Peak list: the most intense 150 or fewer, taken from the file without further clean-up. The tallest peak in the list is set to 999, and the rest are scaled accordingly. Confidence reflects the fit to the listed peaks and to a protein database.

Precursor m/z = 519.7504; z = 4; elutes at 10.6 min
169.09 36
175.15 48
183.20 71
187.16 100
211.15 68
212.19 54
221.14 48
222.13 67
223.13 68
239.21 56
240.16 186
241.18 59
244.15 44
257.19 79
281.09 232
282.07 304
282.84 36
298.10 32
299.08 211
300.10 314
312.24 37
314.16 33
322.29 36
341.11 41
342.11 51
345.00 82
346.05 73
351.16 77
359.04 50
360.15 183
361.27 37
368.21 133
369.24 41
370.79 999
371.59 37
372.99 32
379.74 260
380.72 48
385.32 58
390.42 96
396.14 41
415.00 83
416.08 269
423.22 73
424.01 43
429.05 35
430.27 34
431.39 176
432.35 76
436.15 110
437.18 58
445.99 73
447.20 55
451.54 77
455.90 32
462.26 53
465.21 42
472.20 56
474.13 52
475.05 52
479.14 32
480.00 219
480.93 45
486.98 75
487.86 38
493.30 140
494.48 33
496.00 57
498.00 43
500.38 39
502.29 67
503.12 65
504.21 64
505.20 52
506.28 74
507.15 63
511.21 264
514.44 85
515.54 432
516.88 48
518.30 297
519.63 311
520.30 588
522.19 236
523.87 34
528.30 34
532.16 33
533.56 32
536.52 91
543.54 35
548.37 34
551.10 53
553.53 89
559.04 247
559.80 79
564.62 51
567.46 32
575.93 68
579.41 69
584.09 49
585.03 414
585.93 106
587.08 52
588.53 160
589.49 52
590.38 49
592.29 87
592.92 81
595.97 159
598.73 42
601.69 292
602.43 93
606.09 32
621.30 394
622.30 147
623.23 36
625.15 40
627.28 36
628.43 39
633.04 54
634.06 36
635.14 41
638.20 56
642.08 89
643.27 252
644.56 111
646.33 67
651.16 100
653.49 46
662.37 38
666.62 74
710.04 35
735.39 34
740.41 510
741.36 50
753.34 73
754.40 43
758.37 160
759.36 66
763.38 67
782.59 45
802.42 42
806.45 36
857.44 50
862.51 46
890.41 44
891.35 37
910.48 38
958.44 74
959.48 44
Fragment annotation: y1 +R 175.15, y4 +GAG 360.15, y5 +A 431.39, y7 +CS 621.30, y8 +H 758.37, y8++ 379.74, y9 +V 857.44, y10 +T 958.44, y10++ 480.00, y11++ +I 536.52, y12++ +P 585.03, y12+++ 390.42, y13+++ +H 436.15, y16+++ +SGN 522.19, b2 +QQ 257.19, b17+++ 592.29, b2-NH3 240.16, b3-NH3 368.21, precursor-H2O++++ 515.54, y4 isotope 361.27, b3-NH3 isotope 369.24, y7 isotope 622.30, y8 isotope 759.36, y10 isotope 959.48
Putative peptide: QQQQSGNHPITVHCSAGAGR (almost certain, 99%)
PTMs: none
Matched intensity: 25%
Source protein: Receptor-type tyrosine-protein phosphatase alpha (Ptpra, P18052)
Residues: 746-765

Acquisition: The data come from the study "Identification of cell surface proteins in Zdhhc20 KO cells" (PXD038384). The biological source of the sample is Mus musculus. ZDHHC20, a palmitoyl transferase found in an shRNA screen to promote the metastatic outgrowth of pancreatic cancer cells, was knocked out by CRISPR/Cas9 in mouse pancreatic cancer cells. The cell surface proteome of the knockout cells was compared with that of the parental cells. For digestion, trypsin was used. Instrument used: Orbitrap Fusion Lumos. Fragmentation used: HCD. The fragment scans are low resolution (about ±0.5 m/z).